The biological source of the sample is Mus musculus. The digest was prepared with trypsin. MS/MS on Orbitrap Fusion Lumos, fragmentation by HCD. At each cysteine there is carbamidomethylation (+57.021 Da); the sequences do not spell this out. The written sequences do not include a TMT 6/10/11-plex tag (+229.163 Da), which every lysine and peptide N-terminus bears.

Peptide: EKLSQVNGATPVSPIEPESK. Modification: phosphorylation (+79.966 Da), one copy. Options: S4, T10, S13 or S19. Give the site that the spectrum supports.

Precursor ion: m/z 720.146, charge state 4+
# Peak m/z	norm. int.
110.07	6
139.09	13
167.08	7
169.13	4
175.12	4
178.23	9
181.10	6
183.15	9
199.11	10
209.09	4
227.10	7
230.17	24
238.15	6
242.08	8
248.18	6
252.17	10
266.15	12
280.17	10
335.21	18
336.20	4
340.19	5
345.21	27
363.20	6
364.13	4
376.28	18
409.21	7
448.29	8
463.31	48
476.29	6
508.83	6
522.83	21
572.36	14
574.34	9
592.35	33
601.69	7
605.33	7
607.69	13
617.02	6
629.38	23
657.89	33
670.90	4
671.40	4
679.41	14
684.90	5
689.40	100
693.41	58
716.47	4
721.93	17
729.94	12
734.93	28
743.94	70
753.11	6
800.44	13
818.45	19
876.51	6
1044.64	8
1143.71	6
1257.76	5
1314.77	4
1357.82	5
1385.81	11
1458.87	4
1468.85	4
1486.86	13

Modification site S13, peptide EKLSQVNGATPVS[+79.9663]PIEPESK. The ions b(10)++ at 743.94 and b(10) at 1486.86 fit S13 and not T10. ion(s): y(2) at 463.31, y(3) at 592.35 and y(4) at 689.40 | fits: S13 | does not fit: S19. S13 accounts for b(8)++ at 657.89, b(9)++ at 693.41 and b(10)++ at 743.94, which S4 cannot do.

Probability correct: 98%
Assigned peaks:
internal-TP-H2O: 181.10
internal-TP: 199.11
internal-EP-H2O: 209.09
internal-EP: 227.10
tag ion: 230.17
y(4)-H2O++: 336.20
internal-PIE: 340.19
y(4)++: 345.21
internal-PVS[+79.9663]: 364.13
y(1): 376.28
y(2): 463.31
b(5)++: 522.83
b(6)++: 572.36
y(3)-H2O: 574.34
y(3): 592.35
b(7)++: 629.38
b(8)++: 657.89
b(9)-NH3++: 684.90
y(4): 689.40
b(9)++: 693.41
b(2): 716.47
b(10)-H2O++: 734.93
b(10)++: 743.94
y(5)-H2O: 800.44
y(5): 818.45
b(13)-H3PO4++: 876.51
b(5): 1044.64
b(6): 1143.71
b(7): 1257.76
b(8): 1314.77
a(9): 1357.82
b(9): 1385.81
a(10): 1458.87
b(10)-H2O: 1468.85
b(10): 1486.86